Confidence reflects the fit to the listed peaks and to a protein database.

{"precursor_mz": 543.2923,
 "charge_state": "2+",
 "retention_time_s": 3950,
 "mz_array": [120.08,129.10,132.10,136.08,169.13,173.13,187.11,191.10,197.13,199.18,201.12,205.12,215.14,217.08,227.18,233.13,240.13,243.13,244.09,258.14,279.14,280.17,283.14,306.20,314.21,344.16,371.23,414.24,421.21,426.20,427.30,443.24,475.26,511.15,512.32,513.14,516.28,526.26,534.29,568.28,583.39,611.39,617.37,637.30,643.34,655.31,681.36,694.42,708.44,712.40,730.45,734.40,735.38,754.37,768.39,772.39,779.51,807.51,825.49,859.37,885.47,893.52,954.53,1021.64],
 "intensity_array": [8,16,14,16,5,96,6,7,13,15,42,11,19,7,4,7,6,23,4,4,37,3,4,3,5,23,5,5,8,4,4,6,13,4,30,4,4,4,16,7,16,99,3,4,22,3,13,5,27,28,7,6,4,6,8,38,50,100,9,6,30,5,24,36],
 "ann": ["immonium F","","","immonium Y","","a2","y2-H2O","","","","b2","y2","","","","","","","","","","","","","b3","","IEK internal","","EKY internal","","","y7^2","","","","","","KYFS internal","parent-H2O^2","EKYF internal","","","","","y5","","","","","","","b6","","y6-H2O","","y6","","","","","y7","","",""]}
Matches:
- SLIEKYFSV - very strong, 99%
Modified residues: none; Mass error: -9.6 ppm; Backbone bonds with an ion: 5 of 8; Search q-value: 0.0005; Protein match: Importin subunit alpha-1 (KPNA2, P52292); Protein's organism: Homo sapiens; Measured neutral mass: 1084.570 Da; Order not fixed by the main ion series: S1-L2, K5-Y6, S8-V9
Further peaks fit a co-eluting peptide: RLLEVPVM(ox)L (2+, m/z 543.32): y1 = 132.10 | y2 = 279.14 | y4 = 475.26 | b4 = 512.32 | b5 = 611.39 | b6 = 708.44 | b7 = 807.51

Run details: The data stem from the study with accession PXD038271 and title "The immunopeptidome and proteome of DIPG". Species sampled: Homo sapiens. Conditions of this sample: strain: SU-DIPG35; material: cultured cells; health: diffuse intrinsic pontine glioma; medium: tumor stem medium; extract: HLA-A2 peptide pull-down (BB7.2); method: Q Exactive Plus, nanoLC-MS/MS DDA. Measurement was carried out with no protease digestion.